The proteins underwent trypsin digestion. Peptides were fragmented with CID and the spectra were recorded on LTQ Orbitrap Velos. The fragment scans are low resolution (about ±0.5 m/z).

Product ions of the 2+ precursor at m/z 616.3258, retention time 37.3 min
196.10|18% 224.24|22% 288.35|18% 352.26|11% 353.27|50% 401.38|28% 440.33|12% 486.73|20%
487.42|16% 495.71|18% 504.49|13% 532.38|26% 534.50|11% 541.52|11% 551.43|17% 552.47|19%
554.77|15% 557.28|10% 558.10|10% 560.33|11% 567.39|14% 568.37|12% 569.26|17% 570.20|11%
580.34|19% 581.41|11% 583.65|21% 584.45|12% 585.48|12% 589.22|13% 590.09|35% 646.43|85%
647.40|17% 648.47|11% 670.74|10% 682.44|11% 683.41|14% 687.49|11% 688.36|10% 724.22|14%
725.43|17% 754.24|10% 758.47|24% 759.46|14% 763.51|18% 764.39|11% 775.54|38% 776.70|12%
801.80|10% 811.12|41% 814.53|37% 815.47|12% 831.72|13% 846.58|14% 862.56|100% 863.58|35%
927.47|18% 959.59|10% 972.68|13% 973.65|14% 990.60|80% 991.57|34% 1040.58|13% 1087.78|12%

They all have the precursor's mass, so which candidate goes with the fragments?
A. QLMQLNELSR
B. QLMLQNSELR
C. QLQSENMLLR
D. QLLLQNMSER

The peptide is QLQSENMLLR (C). The b and y ion matches total 4 for A, 7 for B, 10 for C and 4 for D.

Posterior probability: 0.99
Peak labels: 224.24 = b2-H2O; 288.35 = y2; 352.26 = b3-H2O; 353.27 = b3-NH3; 401.38 = y3; 440.33 = b4-NH3; 532.38 = y4; 552.47 = y9++; 646.43 = y5; 647.40 = y5 isotope; 682.44 = b6-H2O; 683.41 = b6-NH3; 758.47 = y6-NH3; 759.46 = y6-NH3 isotope; 775.54 = y6; 776.70 = y6 isotope; 862.56 = y7; 863.58 = y7 isotope; 927.47 = b8-NH3; 990.60 = y8; 991.57 = y8 isotope; 1040.58 = b9-NH3